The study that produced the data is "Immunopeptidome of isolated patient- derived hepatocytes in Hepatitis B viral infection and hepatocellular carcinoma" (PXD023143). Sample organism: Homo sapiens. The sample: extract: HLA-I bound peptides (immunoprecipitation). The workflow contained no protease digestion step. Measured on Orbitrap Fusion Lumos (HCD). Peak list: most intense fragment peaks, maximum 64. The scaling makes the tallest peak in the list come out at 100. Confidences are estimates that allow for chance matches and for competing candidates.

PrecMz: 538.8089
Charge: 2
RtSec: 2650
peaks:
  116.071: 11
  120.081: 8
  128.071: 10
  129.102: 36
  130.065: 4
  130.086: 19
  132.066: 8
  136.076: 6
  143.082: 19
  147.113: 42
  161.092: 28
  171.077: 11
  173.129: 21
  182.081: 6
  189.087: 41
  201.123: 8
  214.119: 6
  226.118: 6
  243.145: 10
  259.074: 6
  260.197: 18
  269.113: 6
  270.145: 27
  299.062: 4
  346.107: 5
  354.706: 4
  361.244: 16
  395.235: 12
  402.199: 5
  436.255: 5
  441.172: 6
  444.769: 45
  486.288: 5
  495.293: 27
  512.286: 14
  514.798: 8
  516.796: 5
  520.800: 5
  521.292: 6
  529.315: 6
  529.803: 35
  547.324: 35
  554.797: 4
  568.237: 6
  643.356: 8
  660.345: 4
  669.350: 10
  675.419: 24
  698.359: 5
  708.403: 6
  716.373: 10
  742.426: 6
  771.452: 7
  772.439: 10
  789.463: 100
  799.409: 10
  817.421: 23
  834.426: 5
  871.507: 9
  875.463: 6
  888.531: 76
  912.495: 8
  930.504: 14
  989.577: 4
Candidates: {"STVNKWTLK": 0.99}
Precursor error: +0.6 ppm; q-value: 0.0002; Source protein: WD repeat-containing protein 48 (WDR48, Q8TAF3); Residues: 319-327; Protein's organism: Homo sapiens; Observed mass: 1075.603 Da
What each peak is: 129.102 [y(1)-H2O]; 130.086 [y(1)-NH3]; 147.113 [y(1)]; 161.092 [a(2)]; 171.077 [b(2)-H2O]; 173.129 [TV-CO internal]; 189.087 [b(2)]; 201.123 [TV internal]; 214.119 [VN internal]; 243.145 [NK internal]; 260.197 [y(2)]; 270.145 [b(3)-H2O]; 361.244 [y(3)]; 395.235 [y(6)^2+]; 402.199 [b(4)]; 436.255 [y(7)-NH3^2+]; 444.769 [y(7)^2+]; 486.288 [y(8)-H2O^2+]; 495.293 [y(8)^2+]; 512.286 [b(5)-H2O]; 529.315 [y(4)-H2O]; 529.803 [prec-H2O^2+]; 547.324 [y(4)]; 675.419 [y(5)]; 698.359 [b(6)-H2O]; 716.373 [b(6)]; 771.452 [y(6)-H2O]; 772.439 [y(6)-NH3]; 789.463 [y(6)]; 799.409 [b(7)-H2O]; 817.421 [b(7)]; 871.507 [y(7)-NH3]; 888.531 [y(7)]; 912.495 [b(8)-H2O]; 930.504 [b(8)]; 989.577 [y(8)]